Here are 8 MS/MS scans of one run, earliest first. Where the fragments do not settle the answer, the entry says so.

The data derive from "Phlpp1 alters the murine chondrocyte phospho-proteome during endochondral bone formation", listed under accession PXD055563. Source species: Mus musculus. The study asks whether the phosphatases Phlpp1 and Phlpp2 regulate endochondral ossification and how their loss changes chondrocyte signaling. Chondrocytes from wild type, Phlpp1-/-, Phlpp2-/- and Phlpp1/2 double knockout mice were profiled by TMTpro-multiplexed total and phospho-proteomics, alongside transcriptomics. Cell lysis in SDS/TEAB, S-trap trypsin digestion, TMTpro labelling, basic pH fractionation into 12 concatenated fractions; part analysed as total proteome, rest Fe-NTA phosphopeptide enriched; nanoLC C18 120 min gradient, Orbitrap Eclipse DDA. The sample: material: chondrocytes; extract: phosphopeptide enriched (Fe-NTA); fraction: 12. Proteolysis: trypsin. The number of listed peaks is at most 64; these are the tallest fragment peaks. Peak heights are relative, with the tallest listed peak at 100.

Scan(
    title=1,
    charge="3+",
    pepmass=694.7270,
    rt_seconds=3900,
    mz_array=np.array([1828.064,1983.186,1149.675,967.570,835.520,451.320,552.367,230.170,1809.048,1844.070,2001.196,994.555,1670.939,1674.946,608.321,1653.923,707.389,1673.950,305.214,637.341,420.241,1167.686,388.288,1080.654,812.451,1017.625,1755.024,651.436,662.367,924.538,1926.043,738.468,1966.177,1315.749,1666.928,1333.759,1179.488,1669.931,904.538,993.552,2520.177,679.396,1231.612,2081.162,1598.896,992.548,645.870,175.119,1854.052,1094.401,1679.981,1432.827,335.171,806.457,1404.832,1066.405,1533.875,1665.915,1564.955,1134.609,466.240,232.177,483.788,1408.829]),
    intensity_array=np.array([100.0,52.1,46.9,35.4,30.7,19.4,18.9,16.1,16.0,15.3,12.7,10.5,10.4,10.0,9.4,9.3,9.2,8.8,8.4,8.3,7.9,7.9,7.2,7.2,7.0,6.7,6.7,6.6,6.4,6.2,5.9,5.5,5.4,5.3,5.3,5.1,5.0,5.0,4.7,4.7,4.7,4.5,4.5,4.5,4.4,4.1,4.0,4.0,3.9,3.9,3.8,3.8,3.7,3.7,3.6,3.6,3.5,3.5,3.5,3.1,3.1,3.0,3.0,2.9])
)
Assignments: y(1) at 451.320, y(2) at 552.367, y(3) at 651.436, y(4) at 738.468, y(5) at 835.520, b(1) at 420.241, b(3) at 967.570, b(4) at 1080.654, y(6)-H3PO4 at 904.538, y(7)-H3PO4 at 1017.625, y(9)-H3PO4 at 1564.955, b(5)-H3PO4 at 1149.675, b(7)-H3PO4 at 1333.759, b(8)-H3PO4 at 1432.827, b(9)-H3PO4 at 1533.875, whole tag at 305.214
Suggested sequence: (tmtpro)-DK(tmtpro)DIS(ph)PSVTK(tmtpro)
How sure: 0.99
Lower-ranked matches: none close
Modified residues: a TMTpro tag on the N-terminus, a TMTpro tag on K2, phosphorylation on S5 and a TMTpro tag on K10; Molecular formula: C70[13C]21H156N15[15N]6O30P; Explained intensity: 32%

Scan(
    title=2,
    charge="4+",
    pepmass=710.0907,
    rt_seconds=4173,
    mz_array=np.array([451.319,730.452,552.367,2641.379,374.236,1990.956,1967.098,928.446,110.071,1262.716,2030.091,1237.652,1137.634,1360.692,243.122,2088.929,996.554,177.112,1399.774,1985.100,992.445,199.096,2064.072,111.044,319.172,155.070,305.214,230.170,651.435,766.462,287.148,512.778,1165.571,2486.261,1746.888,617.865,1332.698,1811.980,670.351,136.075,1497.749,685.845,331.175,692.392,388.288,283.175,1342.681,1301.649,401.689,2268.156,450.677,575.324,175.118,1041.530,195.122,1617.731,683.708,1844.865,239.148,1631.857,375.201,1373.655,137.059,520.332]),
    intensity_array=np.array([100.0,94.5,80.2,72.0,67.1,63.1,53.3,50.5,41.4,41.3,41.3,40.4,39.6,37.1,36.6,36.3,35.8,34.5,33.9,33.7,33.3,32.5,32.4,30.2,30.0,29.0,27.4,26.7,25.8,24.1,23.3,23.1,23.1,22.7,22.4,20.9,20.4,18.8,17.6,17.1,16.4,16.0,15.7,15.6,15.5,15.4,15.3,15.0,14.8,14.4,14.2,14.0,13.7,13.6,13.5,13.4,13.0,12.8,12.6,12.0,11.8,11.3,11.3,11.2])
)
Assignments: y(1) at 451.319, y(2) at 552.367, y(3) at 651.435, y(4) at 766.462, b(10) at 1360.692, b(11) at 1497.749, y(18)-H3PO4 at 2268.156, b(9)-H3PO4²⁺ at 575.324, b(10)-H3PO4 at 1262.716, b(10)-H2O at 1342.681, b(11)-H3PO4 at 1399.774, b(14)-H3PO4 at 1844.865, b(16)-H3PO4 at 2088.929, a(10) at 1332.698, immonium H at 110.071, immonium Y at 136.075, whole tag at 305.214
Suggested sequence: (tmtpro)-S(ph)PPRPSPGSLHYS(ph)DEDVTK(tmtpro)
How sure: 0.65
Lower-ranked matches: (tmtpro)-S(ph)PPRPSPGSLHY(ph)SDEDVTK(tmtpro), 0.20; (tmtpro)-SPPRPS(ph)PGSLHYS(ph)DEDVTK(tmtpro), 0.10

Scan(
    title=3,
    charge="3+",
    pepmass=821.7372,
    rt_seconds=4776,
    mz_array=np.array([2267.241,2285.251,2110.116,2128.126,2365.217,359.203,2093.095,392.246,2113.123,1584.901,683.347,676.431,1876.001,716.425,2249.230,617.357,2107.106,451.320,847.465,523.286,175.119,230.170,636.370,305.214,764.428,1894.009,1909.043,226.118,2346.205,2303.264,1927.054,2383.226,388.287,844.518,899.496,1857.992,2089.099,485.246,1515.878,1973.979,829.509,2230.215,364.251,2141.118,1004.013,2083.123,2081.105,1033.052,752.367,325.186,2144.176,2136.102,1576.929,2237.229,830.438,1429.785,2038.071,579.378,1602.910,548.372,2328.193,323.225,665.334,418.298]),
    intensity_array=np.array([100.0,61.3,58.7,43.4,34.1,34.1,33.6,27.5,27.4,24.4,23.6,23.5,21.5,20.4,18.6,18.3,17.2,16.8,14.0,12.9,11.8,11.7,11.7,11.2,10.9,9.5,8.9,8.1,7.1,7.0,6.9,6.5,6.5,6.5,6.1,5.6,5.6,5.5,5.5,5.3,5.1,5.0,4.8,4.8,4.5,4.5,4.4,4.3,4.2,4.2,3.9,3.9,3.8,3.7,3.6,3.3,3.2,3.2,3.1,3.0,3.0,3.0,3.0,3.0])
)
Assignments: y(1) at 175.119, y(3) at 359.203, b(1) at 392.246, b(3) at 617.357, b(4) at 716.425, b(5) at 829.509, b(12) at 1515.878, y(5)-H3PO4 at 485.246, y(7)-H3PO4 at 683.347, y(19)-H3PO4 at 1973.979, b(13)-H3PO4 at 1584.901, b(17)-H3PO4²⁺ at 1004.013, a(1) at 364.251, int(PQV) at 325.186, whole tag at 305.214
Suggested sequence: (tmtpro)-SPQVLSSSLGVRS(ph)PTGS(ph)PSR
How sure: 0.80
Lower-ranked matches: none close

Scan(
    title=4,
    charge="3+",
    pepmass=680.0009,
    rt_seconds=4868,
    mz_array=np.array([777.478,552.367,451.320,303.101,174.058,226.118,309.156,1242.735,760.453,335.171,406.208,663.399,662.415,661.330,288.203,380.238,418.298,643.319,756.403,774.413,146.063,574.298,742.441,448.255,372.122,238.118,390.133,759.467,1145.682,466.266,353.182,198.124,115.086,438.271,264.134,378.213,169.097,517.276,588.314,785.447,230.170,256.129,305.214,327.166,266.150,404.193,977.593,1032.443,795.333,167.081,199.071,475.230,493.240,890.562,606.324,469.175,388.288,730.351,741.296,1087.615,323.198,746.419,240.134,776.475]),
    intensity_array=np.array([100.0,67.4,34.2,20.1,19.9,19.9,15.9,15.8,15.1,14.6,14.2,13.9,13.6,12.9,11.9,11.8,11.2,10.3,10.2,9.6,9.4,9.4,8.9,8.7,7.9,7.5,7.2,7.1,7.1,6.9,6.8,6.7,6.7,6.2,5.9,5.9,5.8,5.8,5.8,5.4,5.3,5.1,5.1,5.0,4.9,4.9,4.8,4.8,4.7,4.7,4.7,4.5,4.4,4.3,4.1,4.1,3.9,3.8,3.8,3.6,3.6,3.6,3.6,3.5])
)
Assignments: y(1) at 451.320, y(2) at 552.367, y(4) at 777.478, y(5) at 890.562, y(6) at 977.593, y(8) at 1145.682, y(9) at 1242.735, b(1) at 174.058, b(2) at 303.101, b(3) at 390.133, y(3)-H2O at 662.415, y(3)-NH3 at 663.399, y(4)-H2O at 759.467, y(4)-NH3 at 760.453, y(4)-H2O²⁺ at 380.238, b(3)-H2O at 372.122, b(4)-H2O at 469.175, b(8)-H3PO4 at 795.333, a(1) at 146.063, int(PA) at 169.097, int(PQ-CO) at 198.124, int(PQ) at 226.118, int(SPA-H2O) at 238.118, int(PAA) at 240.134, int(SPA) at 256.129, int(PPA) at 266.150, int(PQT-H2O) at 309.156, int(PQT) at 327.166, int(PPAS) at 353.182, int(PPASL) at 466.266, whole tag at 305.214
Suggested sequence: (ac)-MESPAAS(ph)PPASLPQTK(tmtpro)
How sure: 0.90
Lower-ranked matches: (ac)-MES(ph)PAASPPASLPQTK(tmtpro), 0.05
Modified residues: acetylation on the N-terminus, phosphorylation on S7 and a TMTpro tag on K16; Molecular formula: C79[13C]7H142N19[15N]2O31PS; Explained intensity: 67%

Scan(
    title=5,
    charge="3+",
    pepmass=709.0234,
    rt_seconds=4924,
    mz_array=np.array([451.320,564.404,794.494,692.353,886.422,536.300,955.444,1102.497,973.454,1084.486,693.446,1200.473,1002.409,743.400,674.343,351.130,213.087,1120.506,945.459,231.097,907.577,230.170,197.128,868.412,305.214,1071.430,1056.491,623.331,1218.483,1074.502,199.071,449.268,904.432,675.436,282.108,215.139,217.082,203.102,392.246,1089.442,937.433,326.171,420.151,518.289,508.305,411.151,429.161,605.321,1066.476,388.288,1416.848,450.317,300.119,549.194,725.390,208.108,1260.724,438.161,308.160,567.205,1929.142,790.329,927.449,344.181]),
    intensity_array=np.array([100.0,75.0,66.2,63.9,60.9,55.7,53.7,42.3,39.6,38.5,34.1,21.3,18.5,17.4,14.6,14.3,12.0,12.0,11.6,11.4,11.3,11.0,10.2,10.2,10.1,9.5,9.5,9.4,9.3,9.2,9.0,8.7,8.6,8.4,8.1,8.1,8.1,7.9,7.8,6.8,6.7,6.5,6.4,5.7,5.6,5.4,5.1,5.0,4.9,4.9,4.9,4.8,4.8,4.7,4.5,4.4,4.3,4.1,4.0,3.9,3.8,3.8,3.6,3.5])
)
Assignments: y(1) at 451.320, y(2) at 564.404, y(3) at 693.446, y(4) at 794.494, y(5) at 907.577, b(1) at 392.246, b(2) at 449.268, b(3) at 536.300, b(4) at 623.331, b(5) at 790.329, b(7) at 1002.409, b(8) at 1089.442, b(9) at 1218.483, y(3)-H2O at 675.436, b(3)-H2O at 518.289, b(4)-H2O at 605.321, b(5)-H3PO4 at 692.353, b(7)-H3PO4 at 904.432, b(8)-H2O at 1071.430, b(9)-H3PO4 at 1120.506, b(9)-H2O at 1200.473, a(3) at 508.305, int(IT-H2O) at 197.128, int(SE-H2O) at 199.071, int(TE-CO) at 203.102, int(PD) at 213.087, int(IT) at 215.139, int(SE) at 217.082, int(TE) at 231.097, int(PDS-H2O) at 282.108, int(PDS) at 300.119, int(EIT-H2O) at 326.171, int(EIT) at 344.181, int(PDSE) at 429.161, whole tag at 305.214
Suggested sequence: (tmtpro)-SGSSS(ph)PDSEITELK(tmtpro)
How sure: 0.98
Lower-ranked matches: none close
Modified residues: a TMTpro tag on the N-terminus, phosphorylation on S5 and a TMTpro tag on K14; Molecular formula: C74[13C]14H148N17[15N]4O36P; Explained intensity: 61%

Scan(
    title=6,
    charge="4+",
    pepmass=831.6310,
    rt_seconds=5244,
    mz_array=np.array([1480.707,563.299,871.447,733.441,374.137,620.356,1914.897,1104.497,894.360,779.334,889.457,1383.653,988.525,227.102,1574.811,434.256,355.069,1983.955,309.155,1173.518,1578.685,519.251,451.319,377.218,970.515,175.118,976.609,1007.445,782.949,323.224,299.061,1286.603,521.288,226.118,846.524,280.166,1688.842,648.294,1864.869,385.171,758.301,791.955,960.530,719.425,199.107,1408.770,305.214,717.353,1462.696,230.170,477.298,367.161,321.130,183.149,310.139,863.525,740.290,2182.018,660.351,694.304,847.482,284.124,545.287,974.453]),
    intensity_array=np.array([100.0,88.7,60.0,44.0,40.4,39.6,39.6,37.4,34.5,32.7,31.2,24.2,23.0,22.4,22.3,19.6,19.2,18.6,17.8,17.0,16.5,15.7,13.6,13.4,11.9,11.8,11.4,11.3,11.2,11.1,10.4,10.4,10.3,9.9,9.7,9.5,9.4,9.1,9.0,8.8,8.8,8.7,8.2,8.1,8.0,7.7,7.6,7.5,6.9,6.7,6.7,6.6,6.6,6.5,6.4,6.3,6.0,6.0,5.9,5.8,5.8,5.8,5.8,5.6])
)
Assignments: y(1) at 175.118, y(4) at 519.251, y(5) at 648.294, y(6) at 779.334, y(7) at 894.360, y(8) at 1007.445, y(9) at 1104.497, y(13) at 1578.685, b(1) at 434.256, b(2) at 563.299, b(3) at 660.351, b(5) at 889.457, b(6) at 988.525, y(10)-H3PO4 at 1173.518, y(11)-H3PO4 at 1286.603, y(12)-H3PO4 at 1383.653, y(13)-H3PO4 at 1480.707, y(17)-H3PO4 at 1864.869, b(2)-H2O at 545.287, b(5)-H2O at 871.447, b(6)-H2O at 970.515, a(6) at 960.530, int(TP) at 199.107, int(PQ) at 226.118, int(EP) at 227.102, int(PGE) at 284.124, int(PEM(ox)) at 374.137, int(PGET) at 385.171, whole tag at 305.214
Suggested sequence: (tmtpro)-EEPQTVPEM(ox)PGETPPLS(ph)PIDMESQER
How sure: 0.99
Lower-ranked matches: none close
Modified residues: a TMTpro tag on the N-terminus, oxidation on M9 and phosphorylation on S17; Molecular formula: C131[13C]7H221N32[15N]2O54PS2; Explained intensity: 61%

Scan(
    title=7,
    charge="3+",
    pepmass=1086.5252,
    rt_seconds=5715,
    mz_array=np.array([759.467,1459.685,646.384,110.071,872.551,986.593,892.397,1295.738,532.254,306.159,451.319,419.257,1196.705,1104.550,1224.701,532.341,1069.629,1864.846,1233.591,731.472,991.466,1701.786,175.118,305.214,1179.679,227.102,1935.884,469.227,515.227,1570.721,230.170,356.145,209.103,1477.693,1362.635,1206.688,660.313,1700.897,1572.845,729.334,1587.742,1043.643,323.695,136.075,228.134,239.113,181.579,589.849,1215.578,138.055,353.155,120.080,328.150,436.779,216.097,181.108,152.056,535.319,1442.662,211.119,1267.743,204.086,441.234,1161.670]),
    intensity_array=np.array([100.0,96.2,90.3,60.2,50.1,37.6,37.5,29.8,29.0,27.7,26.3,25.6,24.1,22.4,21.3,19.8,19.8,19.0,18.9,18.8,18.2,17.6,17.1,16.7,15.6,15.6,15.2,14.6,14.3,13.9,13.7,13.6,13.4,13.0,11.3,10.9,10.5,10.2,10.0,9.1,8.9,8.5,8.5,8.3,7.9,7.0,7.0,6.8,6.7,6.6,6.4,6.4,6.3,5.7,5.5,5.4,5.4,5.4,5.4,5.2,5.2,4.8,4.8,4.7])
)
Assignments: y(1) at 175.118, y(2) at 306.159, y(4) at 532.254, y(5) at 660.313, b(1) at 419.257, b(2) at 532.341, b(3) at 646.384, b(4) at 759.467, b(5) at 872.551, b(6) at 986.593, b(8) at 1224.701, b(9) at 1295.738, b(11) at 1572.845, b(12) at 1700.897, y(4)-NH3 at 515.227, y(6)-H3PO4 at 729.334, y(7)-H3PO4 at 892.397, y(8)-H3PO4 at 991.466, y(9)-H3PO4 at 1104.550, y(10)-H3PO4 at 1233.591, y(11)-H3PO4 at 1362.635, y(12)-H3PO4 at 1459.685, y(13)-H3PO4 at 1587.742, y(14)-H3PO4 at 1701.786, y(15)-H3PO4 at 1864.846, y(16)-H3PO4 at 1935.884, b(7)-H2O at 1069.629, b(8)-H2O at 1206.688, a(4) at 731.472, a(8) at 1196.705, a(9) at 1267.743, int(HA-CO) at 181.108, int(HA) at 209.103, int(TH-CO) at 211.119, int(NT) at 216.097, int(PE) at 227.102, int(LN) at 228.134, int(TH) at 239.113, int(NTH) at 353.155, int(PEE) at 356.145, int(PEEL) at 469.227, immonium H at 110.071, immonium Y at 136.075, whole tag at 305.214
Suggested sequence: (tmtpro)-NLNIINTHAYNQPEELVYS(ph)QPEMR
How sure: 0.99
Lower-ranked matches: none close
Modified residues: a TMTpro tag on the N-terminus and phosphorylation on S19; Molecular formula: C133[13C]7H219N36[15N]2O47PS; Explained intensity: 85%

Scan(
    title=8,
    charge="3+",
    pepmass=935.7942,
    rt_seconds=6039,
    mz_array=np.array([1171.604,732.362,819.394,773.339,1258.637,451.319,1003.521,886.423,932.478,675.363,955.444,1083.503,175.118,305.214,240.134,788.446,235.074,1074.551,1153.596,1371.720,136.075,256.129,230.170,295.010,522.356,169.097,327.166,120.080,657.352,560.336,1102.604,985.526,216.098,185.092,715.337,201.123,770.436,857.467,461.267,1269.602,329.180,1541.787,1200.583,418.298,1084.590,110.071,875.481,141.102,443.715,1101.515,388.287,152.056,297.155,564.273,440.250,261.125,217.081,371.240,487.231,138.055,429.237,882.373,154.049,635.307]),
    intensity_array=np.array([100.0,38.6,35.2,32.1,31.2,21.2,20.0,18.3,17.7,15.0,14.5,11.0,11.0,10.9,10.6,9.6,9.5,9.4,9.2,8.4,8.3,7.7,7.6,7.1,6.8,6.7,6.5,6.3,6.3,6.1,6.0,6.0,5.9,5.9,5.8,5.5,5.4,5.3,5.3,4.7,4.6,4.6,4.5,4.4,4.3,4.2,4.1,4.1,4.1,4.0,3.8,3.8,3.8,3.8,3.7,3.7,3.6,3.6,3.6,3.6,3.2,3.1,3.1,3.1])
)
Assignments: y(1) at 175.118, y(5) at 564.273, y(6) at 635.307, y(7) at 732.362, y(8) at 819.394, y(9) at 932.478, y(10) at 1003.521, y(11) at 1074.551, y(12) at 1171.604, y(13) at 1258.637, y(14) at 1371.720, b(4) at 773.339, b(5) at 886.423, b(7) at 1101.515, b(8) at 1200.583, y(7)-NH3 at 715.337, y(12)-H2O at 1153.596, y(16)-CH4SO at 1541.787, b(2)-H3PO4 at 461.267, b(3)-H3PO4 at 560.336, b(4)-H3PO4 at 675.363, b(5)-H3PO4 at 788.446, b(6)-H3PO4 at 875.481, b(6)-H2O at 955.444, b(7)-H2O at 1083.503, b(8)-H3PO4 at 1102.604, b(9)-H2O at 1269.602, int(PA-CO) at 141.102, int(PA) at 169.097, int(SP) at 185.092, int(LS) at 201.123, int(SQ) at 216.098, int(SM(ox)) at 235.074, int(PAA) at 240.134, int(SPA) at 256.129, int(M(ox)L) at 261.125, int(SPAA) at 327.166, int(LSQ) at 329.180, int(PAALS) at 440.250, whole tag at 305.214
Suggested sequence: (tmtpro)-SS(ph)VDLSQVSM(ox)LSPAALSPASSSQR
How sure: 0.65
Lower-ranked matches: (tmtpro)-S(ph)SVDLSQVSM(ox)LSPAALSPASSSQR, 0.30